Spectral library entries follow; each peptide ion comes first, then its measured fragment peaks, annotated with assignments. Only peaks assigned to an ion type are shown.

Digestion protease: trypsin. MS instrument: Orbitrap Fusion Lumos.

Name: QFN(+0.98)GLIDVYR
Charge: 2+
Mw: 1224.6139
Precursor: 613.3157
masses: [120.081, 136.076, 143.118, 171.113, 175.119, 248.139, 258.124, 259.108, 276.135, 321.156, 338.184, 373.152, 431.157, 437.251, 552.279, 604.311, 665.363, 778.448, 835.469, 933.472, 950.497, 1097.568]
heights: [35, 24, 7, 7, 26, 24, 12, 15, 9, 9, 10, 19, 23, 41, 51, 40, 81, 15, 53, 9, 100, 13]
ion: ["F immonium", "Y immonium", "int GL-CO", "int GL", "y1", "a2", "b2-H2O", "b2-NH3", "b2", "y2-NH3", "y2", "b3-H2O", "b4-NH3", "y3", "y4", "parent-H2O(2+)", "y5", "y6", "y7", "y8-NH3", "y8", "y9"]
Chance of being right: 0.99